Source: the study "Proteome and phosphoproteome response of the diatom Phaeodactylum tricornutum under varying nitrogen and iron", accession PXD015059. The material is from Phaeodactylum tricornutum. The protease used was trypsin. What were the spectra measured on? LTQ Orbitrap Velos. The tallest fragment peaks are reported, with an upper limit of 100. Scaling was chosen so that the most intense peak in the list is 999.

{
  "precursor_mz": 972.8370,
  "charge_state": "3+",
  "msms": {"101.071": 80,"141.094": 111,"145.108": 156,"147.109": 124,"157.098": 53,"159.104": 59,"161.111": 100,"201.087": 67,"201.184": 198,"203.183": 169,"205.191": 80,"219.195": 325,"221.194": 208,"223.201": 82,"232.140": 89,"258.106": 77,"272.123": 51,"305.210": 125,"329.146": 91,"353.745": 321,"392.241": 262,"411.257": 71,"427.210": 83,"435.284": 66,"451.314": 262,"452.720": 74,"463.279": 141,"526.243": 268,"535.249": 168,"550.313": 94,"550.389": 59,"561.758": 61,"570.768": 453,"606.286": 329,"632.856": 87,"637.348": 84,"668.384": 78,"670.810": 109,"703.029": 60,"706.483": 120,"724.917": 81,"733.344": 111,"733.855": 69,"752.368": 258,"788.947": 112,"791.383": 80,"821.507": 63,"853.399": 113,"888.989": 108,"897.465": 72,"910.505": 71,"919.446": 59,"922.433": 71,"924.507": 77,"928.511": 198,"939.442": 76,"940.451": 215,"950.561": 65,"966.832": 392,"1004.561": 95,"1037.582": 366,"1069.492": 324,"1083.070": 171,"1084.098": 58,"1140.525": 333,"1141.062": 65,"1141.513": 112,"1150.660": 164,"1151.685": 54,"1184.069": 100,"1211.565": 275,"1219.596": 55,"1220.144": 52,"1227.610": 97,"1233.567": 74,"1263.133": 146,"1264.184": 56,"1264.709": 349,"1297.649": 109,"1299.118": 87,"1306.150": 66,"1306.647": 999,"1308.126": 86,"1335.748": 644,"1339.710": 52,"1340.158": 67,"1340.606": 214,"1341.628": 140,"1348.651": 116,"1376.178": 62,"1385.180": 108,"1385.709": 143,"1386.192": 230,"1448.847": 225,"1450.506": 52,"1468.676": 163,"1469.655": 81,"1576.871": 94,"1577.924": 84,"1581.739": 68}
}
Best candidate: [iTRAQ8plex]-SASSDTSEAAEQIANLSEDRVK[iTRAQ8plex]
Confidence: 0.99
Mods: an iTRAQ 8-plex tag on the N-terminus and an iTRAQ 8-plex tag on K22
Precursor error: -1.4 ppm
Matched intensity: 51%
Cleavages seen: 21 of 21
From protein: Serine--tRNA ligase (PTTT1_LOCUS23093, A0A8J9X4W0)
Precursor neutral mass: 2915.489 Da
Labelled peaks: 451.314 is y1; 550.389 is y2; 706.483 is y3; 353.745 is y3^2; 821.507 is y4; 411.257 is y4^2; 950.561 is y5; 1037.582 is y6; 1150.660 is y7; 1264.709 is y8; 632.856 is y8^2; 1335.748 is y9; 668.384 is y9^2; 1448.847 is y10; 724.917 is y10^2; 1576.871 is y11; 788.947 is y11^2; 888.989 is y13^2; 924.507 is y14^2; 1083.070 is y17^2; 1227.610 is y20^2; 1263.133 is y21^2; 392.241 is b1; 463.279 is b2; 550.313 is b3; 637.348 is b4; 752.368 is b5; 853.399 is b6; 940.451 is b7; 1069.492 is b8; 1140.525 is b9; 1211.565 is b10; 1340.606 is b11; 1468.676 is b12; 1581.739 is b13; 1184.069 is b20^2; 922.433 is b7-18; 435.284 is a2; 966.832 is prec-18^3; 201.087 is internal EA; 258.106 is internal EQ; 272.123 is internal EAA; 329.146 is internal AEQ; 101.071 is Q immonium; 305.210 is tag ion